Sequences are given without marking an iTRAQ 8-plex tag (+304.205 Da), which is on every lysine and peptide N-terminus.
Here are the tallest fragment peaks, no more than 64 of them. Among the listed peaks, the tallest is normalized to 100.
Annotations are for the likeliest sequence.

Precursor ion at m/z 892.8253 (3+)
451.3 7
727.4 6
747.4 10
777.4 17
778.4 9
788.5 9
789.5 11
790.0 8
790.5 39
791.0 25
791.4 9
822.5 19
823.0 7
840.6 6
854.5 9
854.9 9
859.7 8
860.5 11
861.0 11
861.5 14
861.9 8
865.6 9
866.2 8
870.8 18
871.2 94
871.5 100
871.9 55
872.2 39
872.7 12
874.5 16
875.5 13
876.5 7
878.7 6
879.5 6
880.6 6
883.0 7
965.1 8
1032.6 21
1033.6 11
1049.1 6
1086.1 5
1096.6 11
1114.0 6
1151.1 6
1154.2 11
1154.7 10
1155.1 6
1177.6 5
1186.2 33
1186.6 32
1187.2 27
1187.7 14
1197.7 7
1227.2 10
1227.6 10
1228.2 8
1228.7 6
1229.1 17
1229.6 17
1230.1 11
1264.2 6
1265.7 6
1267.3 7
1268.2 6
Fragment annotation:
ion	m/z
y9-H2O^2	871.2
b9^2	790.5
b7	1032.6
y8^2	822.5
y6	1096.6
b7 M+1	1033.6
b4	747.4
b10^2	854.5
y11^2	965.1
y1	451.3
y13^2	1086.1
Interpretation: AELEGLDKDQM(ox)LQEK at M+1
Match probability: 60%
Other contenders: AELEGLDKDQM(ox)LQ(deam)EK (confidence 30%)
Deamidation and a 13C precursor both add about 1 Da.
Protein's organism: Mus musculus

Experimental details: The material is from Mus musculus. The sample: strain: Ht22; material: cells; extract: PI3K p85 immunoprecipitate; mixed channels: astrocyte conditioned media x3, cell-free media x3, blocking-peptide negative control. Peptides were produced with trypsin as the protease. MS/MS on Orbitrap Fusion, fragmentation by CID. The fragment scans are low resolution (about ±0.5 m/z).